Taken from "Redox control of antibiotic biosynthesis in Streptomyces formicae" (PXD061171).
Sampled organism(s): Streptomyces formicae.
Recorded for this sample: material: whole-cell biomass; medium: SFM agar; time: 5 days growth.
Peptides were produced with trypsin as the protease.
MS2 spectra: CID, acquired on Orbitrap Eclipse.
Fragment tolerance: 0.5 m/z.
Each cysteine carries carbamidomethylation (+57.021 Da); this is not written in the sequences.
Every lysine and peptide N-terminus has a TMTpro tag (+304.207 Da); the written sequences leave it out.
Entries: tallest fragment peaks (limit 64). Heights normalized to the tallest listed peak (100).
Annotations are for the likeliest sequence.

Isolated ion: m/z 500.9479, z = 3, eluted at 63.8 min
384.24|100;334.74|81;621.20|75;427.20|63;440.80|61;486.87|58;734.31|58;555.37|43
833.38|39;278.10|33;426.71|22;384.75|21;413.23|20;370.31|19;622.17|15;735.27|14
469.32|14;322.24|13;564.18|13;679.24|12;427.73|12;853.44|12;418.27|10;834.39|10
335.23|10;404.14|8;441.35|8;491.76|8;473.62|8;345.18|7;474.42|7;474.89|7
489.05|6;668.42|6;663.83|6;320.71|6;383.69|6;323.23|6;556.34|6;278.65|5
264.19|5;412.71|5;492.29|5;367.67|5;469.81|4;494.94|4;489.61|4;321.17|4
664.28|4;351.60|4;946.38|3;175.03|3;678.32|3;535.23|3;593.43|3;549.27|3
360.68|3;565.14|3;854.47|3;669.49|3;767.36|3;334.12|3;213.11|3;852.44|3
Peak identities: 175.03 is y1; 404.14 is y4; 564.18 is y5; 621.20 is y6; 734.31 is y7; 367.67 is y7²⁺; 833.38 is y8; 946.38 is y9; 473.62 is y9²⁺; 418.27 is b1; 555.37 is b2; 278.10 is b2²⁺; 668.42 is b3; 334.74 is b3²⁺; 384.24 is b4²⁺; 440.80 is b5²⁺; 469.32 is b6²⁺; 549.27 is b7²⁺; 663.83 is b10²⁺; 556.34 is b2+i; 565.14 is y5+i; 622.17 is y6+i; 669.49 is b3+i; 735.27 is y7+i; 834.39 is y8+i
Interpretation: LHIVLGCGGDR [high, 99%]
Modifications: only the fixed ones
Formula: C58[13C]7H110N18[15N]2O18S
Share of listed intensity explained: 61%
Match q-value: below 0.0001
Protein match: UDP-N-acetylmuramoyl-L-alanyl-D-glutamate--2,6-diaminopimelate ligase (murE, A0ABY3WSN6)
Residues: 390-400
Precursor neutral mass: 1499.822 Da
Order not shown by the fragments: G8-D10